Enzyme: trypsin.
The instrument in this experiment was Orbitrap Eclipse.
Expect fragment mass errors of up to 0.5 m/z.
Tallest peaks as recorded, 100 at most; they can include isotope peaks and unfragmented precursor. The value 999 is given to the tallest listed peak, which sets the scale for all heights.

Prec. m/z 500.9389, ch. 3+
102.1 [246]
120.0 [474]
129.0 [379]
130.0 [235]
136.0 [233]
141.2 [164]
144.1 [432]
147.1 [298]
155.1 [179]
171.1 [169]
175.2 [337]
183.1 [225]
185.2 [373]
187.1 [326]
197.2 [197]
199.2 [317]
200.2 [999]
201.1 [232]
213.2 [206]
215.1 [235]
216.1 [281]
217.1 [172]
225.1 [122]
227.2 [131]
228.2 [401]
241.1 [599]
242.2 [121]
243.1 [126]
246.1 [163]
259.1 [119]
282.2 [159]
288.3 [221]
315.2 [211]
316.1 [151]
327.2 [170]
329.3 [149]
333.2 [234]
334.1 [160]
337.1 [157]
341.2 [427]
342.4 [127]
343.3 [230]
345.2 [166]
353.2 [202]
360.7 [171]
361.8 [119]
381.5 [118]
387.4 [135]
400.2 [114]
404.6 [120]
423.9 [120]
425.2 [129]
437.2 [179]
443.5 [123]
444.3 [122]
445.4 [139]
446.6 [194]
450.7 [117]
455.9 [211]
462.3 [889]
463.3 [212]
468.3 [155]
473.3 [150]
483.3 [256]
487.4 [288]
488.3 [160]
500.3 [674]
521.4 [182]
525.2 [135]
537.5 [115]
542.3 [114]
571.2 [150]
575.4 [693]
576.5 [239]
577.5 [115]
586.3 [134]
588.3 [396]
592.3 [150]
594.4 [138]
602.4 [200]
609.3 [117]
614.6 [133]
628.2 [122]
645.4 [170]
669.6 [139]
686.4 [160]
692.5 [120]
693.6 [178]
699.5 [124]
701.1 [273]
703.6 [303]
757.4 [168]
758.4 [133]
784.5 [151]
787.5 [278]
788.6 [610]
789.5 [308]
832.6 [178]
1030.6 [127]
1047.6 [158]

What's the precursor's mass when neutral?
1499.795 Da, where the mass equals 3 times (m/z − 1.00728).

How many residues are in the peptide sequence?
13 residues long.

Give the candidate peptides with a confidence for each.
NILLTNEQLESAR (99%)

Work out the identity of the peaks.
175.2 y1 | 200.2 a2 | 228.2 b2 | 246.1 y2 | 315.2 y3-H2O | 333.2 y3 | 341.2 b3 | 462.3 y4 | 463.3 y4+i | 575.4 y5 | 576.5 y5+i | 703.6 y6 | 1047.6 y9

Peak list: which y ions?
y1, y2, y3, y4, y5, y6 and y9.

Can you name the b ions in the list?
b2 and b3.